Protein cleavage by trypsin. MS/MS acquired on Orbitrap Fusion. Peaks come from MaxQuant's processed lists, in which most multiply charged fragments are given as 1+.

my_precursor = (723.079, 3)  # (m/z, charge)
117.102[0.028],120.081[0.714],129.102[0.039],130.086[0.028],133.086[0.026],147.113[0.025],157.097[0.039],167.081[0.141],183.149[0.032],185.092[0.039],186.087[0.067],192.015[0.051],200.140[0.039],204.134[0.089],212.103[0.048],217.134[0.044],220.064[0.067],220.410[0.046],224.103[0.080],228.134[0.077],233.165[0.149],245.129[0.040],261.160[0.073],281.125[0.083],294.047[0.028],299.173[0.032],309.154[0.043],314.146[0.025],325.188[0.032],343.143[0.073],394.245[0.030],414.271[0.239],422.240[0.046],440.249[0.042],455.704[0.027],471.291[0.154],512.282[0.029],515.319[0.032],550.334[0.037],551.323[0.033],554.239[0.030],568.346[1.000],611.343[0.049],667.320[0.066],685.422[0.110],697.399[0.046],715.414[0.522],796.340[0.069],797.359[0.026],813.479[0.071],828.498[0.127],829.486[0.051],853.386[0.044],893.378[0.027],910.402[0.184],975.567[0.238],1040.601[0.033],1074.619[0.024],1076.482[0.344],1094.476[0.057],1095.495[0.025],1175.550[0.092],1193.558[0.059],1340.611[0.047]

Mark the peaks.
120.081,immonium F
129.102,y1-H2O
130.086,y1-NH3
147.113,y1
200.140,a2
204.134,y2
228.134,b2
299.173,internal LAN
314.146,internal QGQ
414.271,y4
512.282,b5
515.319,y5
685.422,y7
813.479,y8
1040.601,y10

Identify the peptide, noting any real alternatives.
VQGQVVLANFANIQGLTPIGK - almost certain

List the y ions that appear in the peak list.
y1, y2, y4, y5, y7, y8 and y10.

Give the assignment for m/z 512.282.
The ion b5 gives the peak at m/z 512.282; it corresponds to the first 5 residues (VQGQV), charge 1+.

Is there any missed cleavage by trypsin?
Missed sites: 0.